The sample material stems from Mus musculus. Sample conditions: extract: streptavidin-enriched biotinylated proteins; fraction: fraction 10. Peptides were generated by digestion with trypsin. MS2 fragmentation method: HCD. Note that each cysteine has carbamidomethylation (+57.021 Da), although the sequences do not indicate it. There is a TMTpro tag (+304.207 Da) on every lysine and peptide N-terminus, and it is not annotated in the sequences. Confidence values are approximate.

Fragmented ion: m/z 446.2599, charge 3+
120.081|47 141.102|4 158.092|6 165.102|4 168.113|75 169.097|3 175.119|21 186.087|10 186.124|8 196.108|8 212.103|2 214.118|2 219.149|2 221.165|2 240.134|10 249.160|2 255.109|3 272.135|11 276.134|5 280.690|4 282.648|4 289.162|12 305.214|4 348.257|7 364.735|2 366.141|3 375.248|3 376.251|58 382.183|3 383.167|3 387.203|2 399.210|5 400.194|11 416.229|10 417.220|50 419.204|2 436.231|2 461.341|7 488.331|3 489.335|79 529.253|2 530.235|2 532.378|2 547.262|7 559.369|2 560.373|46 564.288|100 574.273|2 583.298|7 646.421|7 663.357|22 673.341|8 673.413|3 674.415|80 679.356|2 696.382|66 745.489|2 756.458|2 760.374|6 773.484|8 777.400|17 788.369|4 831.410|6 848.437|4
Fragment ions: [(175.119, "y1 +R"), (289.162, "y2 +N"), (417.220, "y3 +Q"), (564.288, "y4 +F"), (282.648, "y4++"), (663.357, "y5 +V"), (777.400, "y6 +N"), (848.437, "y7 +A"), (376.251, "b1 +A"), (489.335, "b2 +I"), (560.373, "b3 +A"), (674.415, "b4 +N"), (773.484, "b5 +V"), (158.092, "y1-NH3"), (272.135, "y2-NH3"), (399.210, "y3-H2O"), (400.194, "y3-NH3"), (547.262, "y4-NH3"), (760.374, "y6-NH3"), (831.410, "y7-NH3"), (756.458, "b5-NH3"), (348.257, "a1"), (461.341, "a2"), (532.378, "a3"), (646.421, "a4"), (745.489, "a5"), (186.087, "internal AN"), (186.124, "internal NV-CO"), (214.118, "internal NV"), (276.134, "internal FQ"), (120.081, "imm(F)"), (305.214, "tag ion")]
Peptide call: AIANVFQNR
Est. probability: 99%
Modifications: only the fixed ones
Chemical formula: C53[13C]7H98N16[15N]2O16
Error: -0.4 ppm
Backbone bonds with an ion: 8 of 8
Protein match: FRY like transcription coactivator (Fryl, F8VQ05)
Protein positions: 1192-1200
Protein's organism: Mus musculus
Precursor neutral mass: 1335.758 Da
Order taken from the database: none